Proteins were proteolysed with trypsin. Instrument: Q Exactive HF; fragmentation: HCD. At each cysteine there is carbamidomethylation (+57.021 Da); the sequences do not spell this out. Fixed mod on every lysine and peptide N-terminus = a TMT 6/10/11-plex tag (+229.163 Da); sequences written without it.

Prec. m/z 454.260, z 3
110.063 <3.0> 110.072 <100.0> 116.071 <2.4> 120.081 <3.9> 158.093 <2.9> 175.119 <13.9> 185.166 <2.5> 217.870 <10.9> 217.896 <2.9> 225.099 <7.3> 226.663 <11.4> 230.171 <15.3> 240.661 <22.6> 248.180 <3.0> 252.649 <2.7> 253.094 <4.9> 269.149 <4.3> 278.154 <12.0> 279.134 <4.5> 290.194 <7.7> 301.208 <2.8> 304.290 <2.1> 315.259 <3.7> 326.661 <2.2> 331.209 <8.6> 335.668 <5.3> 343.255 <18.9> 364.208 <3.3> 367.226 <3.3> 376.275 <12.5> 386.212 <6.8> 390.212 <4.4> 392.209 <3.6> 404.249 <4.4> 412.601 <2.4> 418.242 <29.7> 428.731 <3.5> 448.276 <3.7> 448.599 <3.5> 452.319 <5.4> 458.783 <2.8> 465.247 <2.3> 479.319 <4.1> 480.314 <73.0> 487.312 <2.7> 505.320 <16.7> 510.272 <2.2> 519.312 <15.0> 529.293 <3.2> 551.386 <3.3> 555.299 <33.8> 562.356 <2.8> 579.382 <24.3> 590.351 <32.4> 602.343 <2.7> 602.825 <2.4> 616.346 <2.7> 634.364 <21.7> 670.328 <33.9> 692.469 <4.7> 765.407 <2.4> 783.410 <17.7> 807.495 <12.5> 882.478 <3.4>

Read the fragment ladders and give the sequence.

Precursor record: m/z 454.260 | charge 3+ | neutral mass 1359.758 Da.

We read the y series from the C-terminus, starting from water plus a proton (19.018):
y1 376.275: +357.257 = K(+229.16)
y2 505.320: +129.045 = E
y3 634.364: +129.044 = E
Last y -> MH+ (whole peptide): 726.40 = residues left unassigned

The b ions, taken from the N-terminus, build up from a proton (1.007):
b1 301.208: +300.201 = A with the terminal +229.16
b2 448.276: +147.068 = F
b3 519.312: +71.036 = A
b4 590.351: +71.039 = A

From b 590.351, y 634.364 and the neutral mass: 137.06 = H

Assigned peptide AFAAHEEK, theoretical mass 1359.755 Da.

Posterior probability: 99%
Peak labels: 376.275 is y1; 505.320 is y2; 634.364 is y3; 386.212 is y4++; 301.208 is b1; 448.276 is b2; 519.312 is b3; 590.351 is b4; 364.208 is b5++; 428.731 is b6++; 487.312 is y2-H2O; 616.346 is y3-H2O; 562.356 is a4; 110.072 is H immonium; 120.081 is F immonium; 230.171 is cleaved tag
Apparently also in the isolation window: IHVIDHSGVR (3+), giving 175.119 is y1; 331.209 is y3; 418.242 is y4; 480.314 is b2; 555.299 is y5; 579.382 is b3; 670.328 is y6; 692.469 is b4; 783.410 is y7; 807.495 is b5; 882.478 is y8